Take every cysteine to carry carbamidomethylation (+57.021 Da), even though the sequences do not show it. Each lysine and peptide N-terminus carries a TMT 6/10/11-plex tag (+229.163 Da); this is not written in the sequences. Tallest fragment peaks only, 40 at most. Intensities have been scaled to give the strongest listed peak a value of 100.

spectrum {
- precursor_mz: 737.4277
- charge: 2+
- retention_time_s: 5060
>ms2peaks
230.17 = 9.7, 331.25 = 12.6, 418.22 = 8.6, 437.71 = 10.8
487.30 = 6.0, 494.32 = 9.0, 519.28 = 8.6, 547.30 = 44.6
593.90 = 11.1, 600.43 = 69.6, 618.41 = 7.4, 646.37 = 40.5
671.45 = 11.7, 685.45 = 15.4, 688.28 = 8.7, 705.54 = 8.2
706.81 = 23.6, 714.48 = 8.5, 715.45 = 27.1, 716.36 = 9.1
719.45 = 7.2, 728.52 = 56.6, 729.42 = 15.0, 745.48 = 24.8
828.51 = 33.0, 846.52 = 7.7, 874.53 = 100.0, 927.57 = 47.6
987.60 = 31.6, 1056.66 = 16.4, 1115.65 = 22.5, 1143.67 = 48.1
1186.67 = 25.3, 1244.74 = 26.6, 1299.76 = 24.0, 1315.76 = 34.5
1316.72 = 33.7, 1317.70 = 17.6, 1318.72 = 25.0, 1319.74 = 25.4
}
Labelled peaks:
- 331.25: b1
- 418.22: b2
- 487.30: y4
- 519.28: a3
- 547.30: b3
- 600.43: y5
- 618.41: a4
- 646.37: b4
- 728.52: prec-18^2
- 729.42: y6
- 745.48: b5
- 828.51: y7
- 846.52: a6
- 874.53: b6
- 927.57: y8
- 987.60: b7
- 1056.66: y9
- 1115.65: b8
- 1143.67: y10
- 1186.67: b9
- 1299.76: b10
Proposed sequence: TSEVVEIQALR
How sure: 99%
Modified residues: only the fixed ones | Precursor mass error: +0.5 ppm | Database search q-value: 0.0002 | Residues the ladder does not order: none

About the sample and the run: The sample is from Homo sapiens. Peptides were generated by digestion with trypsin. Acquired on Orbitrap Fusion Lumos with CID. The fragment scans are low resolution (about ±0.5 m/z).